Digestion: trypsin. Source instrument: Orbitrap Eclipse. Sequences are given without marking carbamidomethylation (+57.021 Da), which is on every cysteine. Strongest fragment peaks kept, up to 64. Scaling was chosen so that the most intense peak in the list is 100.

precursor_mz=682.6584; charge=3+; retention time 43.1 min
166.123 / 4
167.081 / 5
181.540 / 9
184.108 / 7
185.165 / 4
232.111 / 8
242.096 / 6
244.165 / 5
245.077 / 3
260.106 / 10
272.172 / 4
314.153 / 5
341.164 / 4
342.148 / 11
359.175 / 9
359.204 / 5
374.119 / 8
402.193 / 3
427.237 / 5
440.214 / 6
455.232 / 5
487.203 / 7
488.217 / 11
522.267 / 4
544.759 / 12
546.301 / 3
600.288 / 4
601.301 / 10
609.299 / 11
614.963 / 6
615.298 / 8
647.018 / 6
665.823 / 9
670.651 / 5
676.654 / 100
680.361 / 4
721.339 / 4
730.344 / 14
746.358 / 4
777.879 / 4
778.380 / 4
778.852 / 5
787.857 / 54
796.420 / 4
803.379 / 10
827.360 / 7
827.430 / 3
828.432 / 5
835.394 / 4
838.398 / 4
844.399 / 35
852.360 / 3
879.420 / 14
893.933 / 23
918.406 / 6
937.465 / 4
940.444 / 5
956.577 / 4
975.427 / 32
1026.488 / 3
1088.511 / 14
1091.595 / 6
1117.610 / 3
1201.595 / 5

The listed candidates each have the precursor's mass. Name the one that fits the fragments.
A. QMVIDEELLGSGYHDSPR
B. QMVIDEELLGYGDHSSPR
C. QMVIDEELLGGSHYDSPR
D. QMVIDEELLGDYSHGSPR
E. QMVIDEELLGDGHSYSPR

Option E.

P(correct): 0.99
Assigned peaks:
272.17 → y2
359.20 → y3
522.27 → y4
609.30 → y5
746.36 → y6
803.38 → y7
402.19 → y7(2+)
918.41 → y8
975.43 → y9
488.22 → y9(2+)
1088.51 → y10
544.76 → y10(2+)
1201.60 → y11
601.30 → y11(2+)
665.82 → y12(2+)
730.34 → y13(2+)
787.86 → y14(2+)
893.93 → y16(2+)
260.11 → b2
359.18 → b3
721.34 → y13-H2O(2+)
778.85 → y14-H2O(2+)
242.10 → b2-H2O
341.16 → b3-H2O
342.15 → b3-NH3
455.23 → b4-NH3
827.36 → b7-H2O
940.44 → b8-H2O
232.11 → a2
676.65 → precursor-H2O(3+)
245.08 → int DE
374.12 → int DEE
487.20 → int IDEE